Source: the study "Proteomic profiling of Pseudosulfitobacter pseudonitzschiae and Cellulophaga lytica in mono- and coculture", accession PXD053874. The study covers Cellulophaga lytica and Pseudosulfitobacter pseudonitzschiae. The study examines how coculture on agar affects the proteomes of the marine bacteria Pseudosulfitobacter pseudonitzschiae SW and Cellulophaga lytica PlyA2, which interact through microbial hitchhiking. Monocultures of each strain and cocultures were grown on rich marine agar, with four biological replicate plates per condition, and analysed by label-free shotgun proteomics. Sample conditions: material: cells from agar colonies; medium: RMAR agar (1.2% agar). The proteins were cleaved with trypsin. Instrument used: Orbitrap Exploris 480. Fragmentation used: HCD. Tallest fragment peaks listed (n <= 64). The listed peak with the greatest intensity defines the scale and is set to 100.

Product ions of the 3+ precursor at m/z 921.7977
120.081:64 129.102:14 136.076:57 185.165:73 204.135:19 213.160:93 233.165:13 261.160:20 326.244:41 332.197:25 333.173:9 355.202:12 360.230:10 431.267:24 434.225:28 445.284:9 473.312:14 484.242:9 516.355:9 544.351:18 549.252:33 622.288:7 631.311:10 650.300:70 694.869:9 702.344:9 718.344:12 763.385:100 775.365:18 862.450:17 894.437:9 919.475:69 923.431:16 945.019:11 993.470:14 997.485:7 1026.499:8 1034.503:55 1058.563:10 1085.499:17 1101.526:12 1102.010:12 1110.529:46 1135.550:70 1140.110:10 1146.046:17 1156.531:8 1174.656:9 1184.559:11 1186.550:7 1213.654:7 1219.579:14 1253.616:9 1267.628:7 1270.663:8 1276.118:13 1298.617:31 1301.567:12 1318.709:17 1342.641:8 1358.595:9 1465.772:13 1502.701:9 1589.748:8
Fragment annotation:
m/z 204.14: y2+ +GK
m/z 333.17: y3+ +E
m/z 434.23: y4+ +T
m/z 549.25: y5+ +D
m/z 650.30: y6+ +T
m/z 763.39: y7+ +L
m/z 862.45: y8+ +V
m/z 919.48: y9+ +G
m/z 1034.50: y10+ +D
m/z 1135.55: y11+ +T
m/z 1298.62: y12+ +Y
m/z 1502.70: y14+ +GF
m/z 1589.75: y15+ +S
m/z 997.49: y18++ +KEF
m/z 1110.53: y20++ +PE
m/z 1146.05: y21++ +A
m/z 1219.58: y22++ +F
m/z 1276.12: y23++ +L
m/z 213.16: b2+ +LV
m/z 326.24: b3+ +L
m/z 473.31: b4+ +F
m/z 544.35: b5+ +A
m/z 1174.66: b10+
m/z 1318.71: b12+ +SG
m/z 1465.77: b13+ +F
m/z 129.10: y1-H2O+
m/z 1101.53: y20-H2O++
m/z 1102.01: y20-NH3++
m/z 185.17: a2+
m/z 516.36: a5+
m/z 233.17: int LF-CO
m/z 261.16: int LF
m/z 332.20: int LFA
m/z 360.23: int VLF
m/z 431.27: int VLFA
m/z 484.24: int PEKE
m/z 631.31: int PEKEF
m/z 718.34: int PEKEFS
m/z 120.08: imm. F
m/z 136.08: imm. Y
Top hit: LVLFAPEKEFSGFYTDGVLTDTEGK
Chance of being right: 99%
Mods: none; Elemental formula: C128H191N27O41; Calculated monoisotopic mass: 2762.3691 Da; Mass error: +0.8 ppm; Backbone bonds with an ion: 19 of 24; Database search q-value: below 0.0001; Taxon: Cellulophaga lytica; Precursor neutral mass: 2762.371 Da; Residues the ladder does not order: L1-V2, P6-E7, K8-F10, G24-K25